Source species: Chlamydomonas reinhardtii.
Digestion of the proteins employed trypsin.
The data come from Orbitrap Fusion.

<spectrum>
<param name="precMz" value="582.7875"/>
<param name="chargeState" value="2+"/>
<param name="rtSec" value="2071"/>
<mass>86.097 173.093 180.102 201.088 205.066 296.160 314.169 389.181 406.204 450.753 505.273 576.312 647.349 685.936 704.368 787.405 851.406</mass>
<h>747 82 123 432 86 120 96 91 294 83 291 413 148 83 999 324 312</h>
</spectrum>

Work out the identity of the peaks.
704.368 y8, 86.097 imm L/I, 201.088 b2, 576.312 y6, 787.405 y9-CH4SO, 851.406 y9, 406.204 y4, 505.273 y5, 647.349 y7, 296.160 b3-H2O, 314.169 b3, 389.181 y4-NH3, 205.066 M[Oxidation]G internal, 173.093 a2

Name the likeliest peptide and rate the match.
1. EAIM[Oxidation]GAAVSGSR | 0.99

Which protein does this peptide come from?
Dihydroorotase, mitochondrial (CHLRE_11g467550v5, A0A2K3D822), residues 275 to 286.